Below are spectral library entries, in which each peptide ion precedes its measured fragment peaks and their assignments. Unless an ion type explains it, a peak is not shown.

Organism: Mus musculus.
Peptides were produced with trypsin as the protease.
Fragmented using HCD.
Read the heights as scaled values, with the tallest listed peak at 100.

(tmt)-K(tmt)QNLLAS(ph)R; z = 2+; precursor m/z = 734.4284
112.088 2 imm(R-17)
175.119 4 y1
230.171 7 whole tag
315.179 2 y3-98
471.813 4 b4^2
528.354 9 b5^2
563.873 2 b6^2
685.440 100 p-98^2
783.452 2 y7-98
829.533 3 b3
914.622 2 a4
942.614 2 b4
1055.698 2 b5
Confidence: very high, 99%

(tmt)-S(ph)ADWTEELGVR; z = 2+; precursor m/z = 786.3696
102.056 17 imm(E)
112.088 13 imm(R-17)
158.093 27 y1-17
159.092 5 imm(W)
175.120 73 y1
230.171 72 whole tag
231.098 4 internal TE
257.161 7 y2-17
314.183 8 y3-17
331.210 15 y3
369.176 7 a1
370.230 7 b2-98
397.169 16 b1
427.267 5 y4-17
444.294 41 y4
485.258 26 b3-98
555.328 4 y5-18
573.338 30 y5
583.234 8 b3
702.379 6 y6
737.382 100 p-98^2
772.391 5 b5-98
803.422 8 y7
901.424 15 b6-98
971.491 5 y8-18
989.510 73 y8
1030.471 13 b7-98
1104.536 16 y9
1175.574 18 y10
Confidence: very high, 99%

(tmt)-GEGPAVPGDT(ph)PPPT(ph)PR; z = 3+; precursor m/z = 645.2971
175.119 18 y1
230.171 36 whole tag
254.162 3 y2-18
255.146 6 y2-17
270.109 12 internal PGD
272.172 84 y2
275.162 4 y5-98^2
287.192 6 b1
323.688 3 y6-98^2
324.151 4 y5^2
355.209 7 y3-98
388.240 7 a2
416.235 18 b2
452.263 16 y4-98
473.257 44 b3
548.746 4 y10-98^2
549.316 12 y5-98
550.241 4 y4
570.310 12 b4
613.352 66 a5
641.347 100 b5
647.295 6 y5
712.421 34 a6
740.416 28 b6
744.345 9 y6
Confidence: very high, 99%

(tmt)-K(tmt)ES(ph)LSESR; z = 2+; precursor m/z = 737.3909
112.088 2 imm(R-17)
158.093 1 y1-17
175.119 8 y1
230.171 9 whole tag
262.152 19 y2
478.229 2 y4
587.429 2 b1
591.311 2 y5
601.344 2 b7-98^2
688.403 100 p-98^2
1114.651 6 b6-98
Confidence: high, 95%